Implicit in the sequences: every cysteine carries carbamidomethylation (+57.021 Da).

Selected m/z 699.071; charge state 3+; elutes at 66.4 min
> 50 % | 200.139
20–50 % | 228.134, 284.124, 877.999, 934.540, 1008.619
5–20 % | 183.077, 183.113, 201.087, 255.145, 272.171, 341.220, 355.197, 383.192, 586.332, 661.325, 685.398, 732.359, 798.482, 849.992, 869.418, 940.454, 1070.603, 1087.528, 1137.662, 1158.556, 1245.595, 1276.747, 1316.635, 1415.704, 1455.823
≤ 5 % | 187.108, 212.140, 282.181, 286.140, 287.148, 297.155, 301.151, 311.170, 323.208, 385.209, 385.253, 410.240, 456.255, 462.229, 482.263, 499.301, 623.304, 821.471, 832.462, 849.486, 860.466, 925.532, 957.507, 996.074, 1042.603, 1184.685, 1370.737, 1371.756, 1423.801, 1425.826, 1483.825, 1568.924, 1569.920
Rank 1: NILGGTVFREPIIVSNIPR, 99%
Mods: none; Calculated mass: 2094.1950 Da; Explained intensity: 52%; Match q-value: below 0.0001; Protein: Isocitrate dehydrogenase [NADP] (LMXM_10_0290, E9AN39); Organism: Leishmania mexicana; Stretches of unproven order: N1-I2, G5-R9, P11-I12, P18-R19
Fragment annotation: VS internal at 187.11; a2 at 200.14; b2 at 228.13; y2-NH3 at 255.15; y2 at 272.17; VSN internal at 301.15; b3-H2O at 323.21; b3 at 341.22; y3 at 385.25; y4 at 499.30; y5 at 586.33; y6 at 685.40; y7 at 798.48; y15^2+ at 849.49; y15^2+ isotope at 849.99; y16^2+ at 878.00; y17-H2O^2+ at 925.53; y17^2+ at 934.54; y9 at 1008.62; y10 at 1137.66; y11-NH3 at 1276.75; y12-NH3 at 1423.80
Probably mixed in: EAVPADVVASAFAHAAQASER, charge 3, m/z 699.68; its peaks: b2 at 201.09; y4 at 462.23; y6 at 661.33; y7 at 732.36; y8 at 869.42; y9 at 940.45; y10 at 1087.53; y12 at 1245.60; y13 at 1316.64; y14 at 1415.70

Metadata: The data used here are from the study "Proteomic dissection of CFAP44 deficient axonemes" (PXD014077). The analysed material came from Leishmania mexicana MHOM/GT/2001/U1103. The sample: strain: MHOM/GT/2001/U1103 Cas9 T7; material: flagellar skeletons (axonemes) of promastigotes; genotype: parental (Cas9 T7); extract: detergent- and salt-insoluble flagellar skeleton fraction. The proteins underwent trypsin digestion. Instrument = Q Exactive; fragmentation = HCD.